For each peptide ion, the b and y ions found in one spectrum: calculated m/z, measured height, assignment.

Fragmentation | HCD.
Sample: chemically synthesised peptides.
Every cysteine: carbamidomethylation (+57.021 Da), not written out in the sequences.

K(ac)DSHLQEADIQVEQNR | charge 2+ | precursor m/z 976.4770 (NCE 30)
175.119 11 y1
286.140 8 b2
289.162 8 y2
373.172 10 b3
417.220 32 y3
510.231 100 b4
546.263 41 y4
623.315 80 b5
645.331 35 y5
751.373 49 b6
773.390 46 y6
790.395 26 y13²⁺
833.911 55 y14²⁺
880.416 32 b7
886.474 86 y7
951.453 10 b8
1001.501 53 y8
1066.480 44 b9
1072.538 80 y9
1179.564 10 b10
1201.581 80 y10
1307.623 17 b11
1329.639 92 y11
1442.723 68 y12

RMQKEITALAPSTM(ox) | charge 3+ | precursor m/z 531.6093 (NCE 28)
166.053 100 y1
267.101 37 y2
337.176 5 b5²⁺
354.133 3 y3
393.718 9 b6²⁺
416.207 5 b3
444.242 4 b7²⁺
451.186 22 y4
479.761 10 b8²⁺
536.303 17 b9²⁺
544.302 3 b4
571.821 38 b10²⁺
620.348 13 b11²⁺
663.864 11 b12²⁺
673.345 6 b5
714.387 6 b13²⁺
887.477 1 b7
958.514 4 b8
1071.598 4 b9
1142.635 15 b10

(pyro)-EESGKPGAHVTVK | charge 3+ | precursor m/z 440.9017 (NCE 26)
147.113 41 y1
241.082 31 b2
246.181 7 y2
292.182 28 y5²⁺
327.700 5 y6²⁺
328.114 7 b3
334.156 3 b7²⁺
347.229 17 y3
356.211 4 y7²⁺
404.737 100 y8²⁺
438.204 63 b9²⁺
446.297 41 y4
468.785 11 y9²⁺
487.738 24 b10²⁺
497.296 25 y10²⁺
513.230 7 b5
538.262 48 b11²⁺
540.812 85 y11²⁺
583.356 11 y5
587.796 20 b12²⁺
654.393 3 y6
667.305 10 b7
711.415 7 y7
738.342 23 b8
808.468 35 y8
875.401 8 b9
974.469 3 b10

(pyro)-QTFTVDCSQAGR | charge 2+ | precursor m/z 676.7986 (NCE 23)
175.119 4 y1
232.140 9 y2
303.178 7 y3
360.155 3 b3
431.236 5 y4
461.203 23 b4
497.225 8 y9²⁺
518.268 11 y5
560.271 7 b5
678.299 13 y6
793.326 100 y7
892.394 18 y8
993.442 4 y9
1121.457 5 b10

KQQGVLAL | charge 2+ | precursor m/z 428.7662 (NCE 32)
132.102 100 y1
203.139 61 y2
221.624 1 b4²⁺
257.161 24 b2
316.223 3 y3
385.219 9 b3
442.241 15 b4
541.309 78 b5
654.393 64 b6
725.430 26 b7

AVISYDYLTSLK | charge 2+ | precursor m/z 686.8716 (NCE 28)
147.113 2 y1
171.113 37 b2
260.197 1 y2
284.197 11 b3
347.229 6 y3
371.229 6 b4
448.277 10 y4
501.761 3 y8²⁺
561.361 5 y5
601.819 6 y10²⁺
724.424 12 y6
839.451 25 y7
1002.514 41 y8
1089.546 100 y9
1202.630 47 y10

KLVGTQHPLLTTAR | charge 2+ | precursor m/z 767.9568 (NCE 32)
175.119 14 y1
242.186 5 b2
246.156 2 y2
341.255 11 b3
347.204 6 y3
398.276 4 b4
448.251 11 y4
454.769 5 y8²⁺
499.324 5 b5
518.799 1 y9²⁺
561.336 7 y5
569.322 3 y10²⁺
597.833 16 y11²⁺
627.382 9 b6
647.367 41 y12²⁺
674.420 5 y6
703.909 18 y13²⁺
764.441 23 b7
771.472 100 y7
908.531 40 y8
974.578 3 b9
1036.590 15 y9
1087.662 3 b10
1137.637 8 y10
1194.659 30 y11
1293.727 13 y12
1406.811 3 y13

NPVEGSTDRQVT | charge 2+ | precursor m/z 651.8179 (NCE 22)
120.066 2 y1
212.103 10 b2
219.134 4 y2
311.171 22 b3
347.193 1 y3
440.214 21 b4
497.235 4 b5
503.294 3 y4
542.755 29 b10²⁺
546.270 9 y10²⁺
584.267 5 b6
592.289 100 b11²⁺
594.796 28 y11²⁺
618.321 4 y5
719.368 6 y6
800.342 2 b8
806.400 6 y7
863.422 34 y8
956.443 2 b9
992.464 33 y9
1084.502 7 b10
1091.533 7 y10
1183.570 1 b11

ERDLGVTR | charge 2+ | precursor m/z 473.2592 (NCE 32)
175.119 70 y1
276.167 17 y2
286.151 14 b2
375.235 8 y3
386.203 2 b7²⁺
401.178 27 b3
408.738 100 y7²⁺
432.257 57 y4
514.262 4 b4
545.341 54 y5
571.283 25 b5
660.367 59 y6
670.352 40 b6
771.400 18 b7